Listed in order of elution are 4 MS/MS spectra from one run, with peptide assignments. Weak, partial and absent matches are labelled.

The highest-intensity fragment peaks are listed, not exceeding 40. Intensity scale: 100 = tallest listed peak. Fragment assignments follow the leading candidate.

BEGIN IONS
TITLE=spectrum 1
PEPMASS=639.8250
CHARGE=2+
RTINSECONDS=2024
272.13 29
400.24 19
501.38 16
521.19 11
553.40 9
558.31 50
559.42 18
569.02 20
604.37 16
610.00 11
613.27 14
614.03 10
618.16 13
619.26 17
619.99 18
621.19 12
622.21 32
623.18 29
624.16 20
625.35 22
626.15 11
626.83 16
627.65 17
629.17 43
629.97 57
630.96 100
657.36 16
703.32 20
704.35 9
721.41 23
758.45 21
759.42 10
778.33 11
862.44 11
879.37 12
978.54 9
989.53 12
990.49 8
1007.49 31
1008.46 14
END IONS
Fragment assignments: no ion series assigned
Hits: no reliable match
Measured neutral mass: 1277.635 Da

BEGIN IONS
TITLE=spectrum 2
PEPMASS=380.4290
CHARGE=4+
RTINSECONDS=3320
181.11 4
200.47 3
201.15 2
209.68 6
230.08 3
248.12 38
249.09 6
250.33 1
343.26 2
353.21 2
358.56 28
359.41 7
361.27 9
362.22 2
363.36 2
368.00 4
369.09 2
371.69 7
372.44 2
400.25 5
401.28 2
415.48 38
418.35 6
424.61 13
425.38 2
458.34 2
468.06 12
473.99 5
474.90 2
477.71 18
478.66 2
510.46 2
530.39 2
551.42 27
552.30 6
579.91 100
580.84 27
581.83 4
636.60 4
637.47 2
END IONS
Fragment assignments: no ion series assigned
Hits: unidentified
Measured neutral mass: 1517.687 Da

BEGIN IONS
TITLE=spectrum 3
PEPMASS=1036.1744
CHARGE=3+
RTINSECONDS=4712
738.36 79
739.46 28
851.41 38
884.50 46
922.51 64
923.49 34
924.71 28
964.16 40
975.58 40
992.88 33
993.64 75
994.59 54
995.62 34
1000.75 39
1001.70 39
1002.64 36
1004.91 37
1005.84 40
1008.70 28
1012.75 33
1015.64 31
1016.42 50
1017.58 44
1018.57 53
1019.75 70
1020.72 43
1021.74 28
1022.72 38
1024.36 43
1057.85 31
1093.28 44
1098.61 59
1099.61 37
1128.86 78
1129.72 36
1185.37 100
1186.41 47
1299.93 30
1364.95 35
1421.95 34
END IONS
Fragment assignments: no ion series assigned
Hits: no peptide assigned
Measured neutral mass: 3105.501 Da

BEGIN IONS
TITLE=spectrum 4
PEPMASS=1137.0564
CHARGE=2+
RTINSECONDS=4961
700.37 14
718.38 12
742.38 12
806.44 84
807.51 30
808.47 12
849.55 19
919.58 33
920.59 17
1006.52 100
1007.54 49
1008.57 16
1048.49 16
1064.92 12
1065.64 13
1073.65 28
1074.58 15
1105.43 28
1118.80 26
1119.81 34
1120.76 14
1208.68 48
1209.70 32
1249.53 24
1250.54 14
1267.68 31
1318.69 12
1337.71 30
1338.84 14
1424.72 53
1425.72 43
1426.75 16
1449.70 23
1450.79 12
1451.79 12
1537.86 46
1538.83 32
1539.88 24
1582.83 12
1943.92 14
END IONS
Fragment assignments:
* 806.44 = y7
* 919.58 = y8
* 1006.52 = y9
* 1208.68 = y11
* 1337.71 = y12
* 1424.72 = y13
* 1537.86 = y14
* 849.55 = b8
* 1065.64 = b10
* 1267.68 = b12
* 1582.83 = b15
* 718.38 = b7-H2O
* 1449.70 = b14-H2O
* 807.51 = y7 13C
* 920.59 = y8 13C
* 1007.54 = y9 13C
* 1209.70 = y11 13C
* 1338.84 = y12 13C
* 1425.72 = y13 13C
* 1450.79 = b14-H2O 13C
* 1538.83 = y14 13C
Hits: {"YGDTLSVISEAMSIDM(+15.99)NVLAK": 0.90}
Chemical formula: C97H161N23O35S2; Mass error: +0.7 ppm; Measured neutral mass: 2272.098 Da

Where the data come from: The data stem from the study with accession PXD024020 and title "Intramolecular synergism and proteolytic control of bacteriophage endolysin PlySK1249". Species listed for the study: Streptococcus agalactiae FSL S3-026 and Streptococcus dysgalactiae subsp. equisimilis SK1249. The peptides result from digestion with trypsin. Expect fragment mass errors of up to 0.5 m/z.